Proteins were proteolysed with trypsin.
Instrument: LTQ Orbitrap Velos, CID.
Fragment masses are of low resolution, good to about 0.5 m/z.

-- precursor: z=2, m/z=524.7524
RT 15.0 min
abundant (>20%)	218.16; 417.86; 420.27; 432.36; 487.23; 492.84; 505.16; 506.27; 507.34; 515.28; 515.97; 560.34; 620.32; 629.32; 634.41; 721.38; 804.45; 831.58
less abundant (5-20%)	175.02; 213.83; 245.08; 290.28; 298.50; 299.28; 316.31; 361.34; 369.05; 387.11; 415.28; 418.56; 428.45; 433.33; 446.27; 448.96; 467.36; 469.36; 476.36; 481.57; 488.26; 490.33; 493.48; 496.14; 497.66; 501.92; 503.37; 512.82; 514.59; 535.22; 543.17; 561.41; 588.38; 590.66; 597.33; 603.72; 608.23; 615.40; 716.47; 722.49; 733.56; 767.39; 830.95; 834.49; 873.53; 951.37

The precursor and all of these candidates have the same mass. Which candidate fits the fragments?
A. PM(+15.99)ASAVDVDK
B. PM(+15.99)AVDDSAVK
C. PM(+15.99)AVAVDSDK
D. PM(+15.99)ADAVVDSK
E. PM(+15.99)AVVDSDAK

(E)

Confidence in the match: secure, 99%
Annotated peaks: 218.16 -> y2 | 245.08 -> b2 | 316.31 -> b3 | 387.11 -> a4 | 415.28 -> b4 | 420.27 -> y4 | 476.36 -> y9^2+ | 515.28 -> precursor-18^2+ | 535.22 -> y5 | 629.32 -> b6 | 634.41 -> y6 | 716.47 -> b7 | 733.56 -> y7 | 804.45 -> y8 | 831.58 -> b8 | 951.37 -> y9